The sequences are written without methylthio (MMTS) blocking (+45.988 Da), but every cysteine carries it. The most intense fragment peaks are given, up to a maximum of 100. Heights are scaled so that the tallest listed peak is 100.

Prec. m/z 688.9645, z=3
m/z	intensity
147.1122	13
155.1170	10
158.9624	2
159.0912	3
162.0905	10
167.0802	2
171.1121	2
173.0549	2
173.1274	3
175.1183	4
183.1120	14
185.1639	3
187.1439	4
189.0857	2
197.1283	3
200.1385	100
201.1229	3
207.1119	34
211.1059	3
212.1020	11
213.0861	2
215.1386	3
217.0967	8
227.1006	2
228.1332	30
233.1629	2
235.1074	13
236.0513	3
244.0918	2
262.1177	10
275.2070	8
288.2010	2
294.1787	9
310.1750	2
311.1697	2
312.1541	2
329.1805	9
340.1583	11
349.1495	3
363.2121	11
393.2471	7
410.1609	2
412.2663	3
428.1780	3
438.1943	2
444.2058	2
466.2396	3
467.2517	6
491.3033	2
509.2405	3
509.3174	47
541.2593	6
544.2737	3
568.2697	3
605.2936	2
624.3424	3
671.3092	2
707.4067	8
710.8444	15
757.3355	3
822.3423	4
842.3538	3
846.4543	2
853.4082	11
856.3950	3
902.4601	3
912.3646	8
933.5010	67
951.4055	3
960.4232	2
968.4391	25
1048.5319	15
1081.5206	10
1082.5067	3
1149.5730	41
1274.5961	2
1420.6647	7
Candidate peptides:
* FSFNCPNQIDNDDPHKK [0.90]
Modified residues: only the fixed ones; Monoisotopic mass: 2063.8829 Da; Error: -5.5 ppm; Explained intensity: 35%; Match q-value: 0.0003; Species: Saccharomyces cerevisiae; Precursor neutral mass: 2063.872 Da; Order not shown by the fragments: F1-S2, N4-C5, P6-N7, N11-D12
Annotation:
147.11 → y1
275.21 → y2
412.27 → y3
509.32 → y4
624.34 → y5
853.41 → y7
968.44 → y8
1081.52 → y9
541.26 → y9²⁺
605.29 → y10²⁺
1420.66 → y12
710.84 → y12²⁺
842.35 → y14²⁺
235.11 → b2
491.30 → y4-H2O
951.41 → y8-NH3
217.10 → b2-H2O
207.11 → a2
340.16 → PNQ internal
349.15 → SFN internal
363.21 → PHK internal
568.27 → PNQID internal
Another precursor seems to contribute: NITDPESNIVFK, charge 2, m/z 688.85; its peaks: b2 228.13, y2 294.18, b3 329.18, y3 393.25, b4 444.21, y6 707.41, b7 757.34, y8 933.50, y9 1048.53, y10 1149.57

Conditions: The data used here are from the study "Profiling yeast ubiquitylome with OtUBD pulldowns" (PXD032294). Sample species: Saccharomyces cerevisiae. Recorded for this sample: material: whole cell lysate, affinity pulldown eluate; medium: YPD; time: mid-exponential phase. Digestion: trypsin. Mass spectrometer used: Q Exactive.